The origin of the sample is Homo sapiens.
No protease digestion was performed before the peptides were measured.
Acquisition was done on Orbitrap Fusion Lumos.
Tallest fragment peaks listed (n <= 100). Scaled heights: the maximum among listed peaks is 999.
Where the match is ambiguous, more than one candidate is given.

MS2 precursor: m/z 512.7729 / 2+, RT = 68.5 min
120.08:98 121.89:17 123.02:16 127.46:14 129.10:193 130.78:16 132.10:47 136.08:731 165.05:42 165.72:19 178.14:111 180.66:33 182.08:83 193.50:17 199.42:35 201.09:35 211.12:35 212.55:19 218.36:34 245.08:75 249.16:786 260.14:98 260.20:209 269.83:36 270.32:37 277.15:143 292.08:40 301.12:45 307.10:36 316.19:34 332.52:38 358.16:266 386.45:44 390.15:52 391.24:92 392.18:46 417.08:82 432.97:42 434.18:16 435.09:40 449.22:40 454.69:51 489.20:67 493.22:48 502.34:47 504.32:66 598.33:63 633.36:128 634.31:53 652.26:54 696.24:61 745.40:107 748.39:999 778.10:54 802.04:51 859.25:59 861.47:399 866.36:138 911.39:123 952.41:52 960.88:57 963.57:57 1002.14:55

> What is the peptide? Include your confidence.
YLDELMKL (confidence 99%)

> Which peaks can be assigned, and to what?
| m/z | ion |
|---|---|
| 132.10 | y1 |
| 136.08 | imm Y |
| 245.08 | int DE |
| 249.16 | a2 |
| 260.14 | int MK |
| 260.20 | y2 |
| 277.15 | b2 |
| 358.16 | int LDE |
| 391.24 | y3 |
| 392.18 | b3 |
| 489.20 | int DELM |
| 504.32 | y4 |
| 633.36 | y5 |
| 634.31 | b5 |
| 748.39 | y6 |
| 861.47 | y7 |

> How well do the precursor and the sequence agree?
We calculate m/z 512.7728, so the error is +0.2 ppm.

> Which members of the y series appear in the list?
y1, y2, y3, y4, y5, y6 and y7.

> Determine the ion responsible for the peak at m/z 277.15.
Peak m/z 277.15 -> b2: the first 2 residues (YL), charge 1+.

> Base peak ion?
Peak at m/z 748.39, assigned y6: the last 6 residues (DELMKL), charge 1+.